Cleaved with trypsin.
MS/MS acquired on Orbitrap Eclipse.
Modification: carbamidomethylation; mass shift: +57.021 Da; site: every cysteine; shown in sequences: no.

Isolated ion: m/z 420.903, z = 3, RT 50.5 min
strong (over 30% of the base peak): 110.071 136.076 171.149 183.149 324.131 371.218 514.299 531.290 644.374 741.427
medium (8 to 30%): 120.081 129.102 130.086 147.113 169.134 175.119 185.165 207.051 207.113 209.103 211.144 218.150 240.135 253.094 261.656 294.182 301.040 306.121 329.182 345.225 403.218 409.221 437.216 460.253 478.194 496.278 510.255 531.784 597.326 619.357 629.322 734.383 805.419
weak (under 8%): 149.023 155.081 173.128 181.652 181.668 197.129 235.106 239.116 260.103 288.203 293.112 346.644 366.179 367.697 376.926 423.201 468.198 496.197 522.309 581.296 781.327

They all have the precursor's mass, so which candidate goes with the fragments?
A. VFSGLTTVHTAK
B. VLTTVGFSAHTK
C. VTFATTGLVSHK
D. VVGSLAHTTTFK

Option D, VVGSLAHTTTFK. The b and y ions that match come to 2 for A, 1 for B, 3 for C and 9 for D.

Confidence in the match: firm, 99%
Ion assignments: 110.071 imm(H) | 120.081 imm(F) | 129.102 y1-H2O | 130.086 y1-NH3 | 147.113 y1 | 171.149 a2 | 294.182 y2 | 329.182 internal-GSLA | 367.697 y6++ | 403.218 y7++ | 409.221 internal-SLAH | 496.278 y4 | 531.784 y10++ | 597.326 y5 | 734.383 y6 | 805.419 y7
Probably co-isolated: VPLADAVR, 2+, precursor 420.75. Ions: 175.119 y1 | 197.129 b2 | 345.225 y3 | 460.253 y4 | 531.290 y5 | 644.374 y6 | 741.427 y7